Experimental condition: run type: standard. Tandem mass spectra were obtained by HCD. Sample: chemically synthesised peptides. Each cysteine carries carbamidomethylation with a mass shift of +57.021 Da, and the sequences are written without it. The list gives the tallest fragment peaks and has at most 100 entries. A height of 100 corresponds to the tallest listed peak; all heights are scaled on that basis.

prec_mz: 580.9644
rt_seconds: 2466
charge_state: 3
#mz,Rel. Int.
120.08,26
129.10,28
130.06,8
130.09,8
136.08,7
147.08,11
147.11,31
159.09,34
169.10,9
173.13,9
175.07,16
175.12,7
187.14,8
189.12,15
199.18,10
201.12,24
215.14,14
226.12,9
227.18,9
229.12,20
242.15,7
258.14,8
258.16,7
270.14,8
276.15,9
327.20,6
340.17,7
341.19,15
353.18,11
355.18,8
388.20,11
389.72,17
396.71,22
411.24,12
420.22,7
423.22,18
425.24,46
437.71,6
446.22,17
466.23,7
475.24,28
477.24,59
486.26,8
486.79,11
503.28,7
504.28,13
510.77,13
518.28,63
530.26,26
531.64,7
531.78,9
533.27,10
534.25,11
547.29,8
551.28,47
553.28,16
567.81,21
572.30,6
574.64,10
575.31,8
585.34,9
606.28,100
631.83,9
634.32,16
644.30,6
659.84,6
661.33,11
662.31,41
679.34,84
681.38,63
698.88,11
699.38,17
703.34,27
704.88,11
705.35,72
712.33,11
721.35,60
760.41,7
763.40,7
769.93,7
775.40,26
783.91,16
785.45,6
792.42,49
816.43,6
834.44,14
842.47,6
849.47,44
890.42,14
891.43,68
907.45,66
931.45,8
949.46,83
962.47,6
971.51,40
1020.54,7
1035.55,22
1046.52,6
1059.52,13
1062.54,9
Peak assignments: y1 (147.11); y2 (276.15); y3 (423.22); y4 (551.28); y5 (679.34); y5++ (340.17); y6 (792.42); y6++ (396.71); y7 (907.45); y8 (1020.54); y8++ (510.77); y13++ (783.91); b2 (175.07); b5 (503.28); b6 (634.32); b7 (721.35); b8 (834.44); b9 (949.46); b9++ (475.24); b10 (1062.54); b10++ (531.78); b12++ (659.84); y1-H2O (129.10); y1-NH3 (130.09); y2-H2O (258.14); y4-H2O (533.27); y4-NH3 (534.25); y5-H2O (661.33); y5-NH3 (662.31); y6-NH3 (775.40); y6-NH3++ (388.20); y7-NH3 (890.42); b3-H2O (270.14); b5-NH3 (486.26); b7-H2O (703.34); b8-H2O (816.43); b9-H2O (931.45); b9-H2O++ (466.23); a2 (147.08); internal SL-CO (173.13); internal SL (201.12); internal LD (229.12); internal LQ (242.15); immonium F (120.08)
Matches:
* SSLKSMSLDLQQFEK	0.99
Formula: C75H125N19O26S | Bond coverage: 11 of 14 | Residues whose order the peaks leave open: L3-S5
Likely interfering peptide: WRLPQPAWVEGSSAR/3 at m/z 580.64, with y1 (175.12); y4 (420.22); y5 (477.24); y6 (606.28); b5 (681.38); y7 (705.35); b7 (849.47); y8 (891.43); y9 (962.47); b8 (1035.55); y10 (1059.52)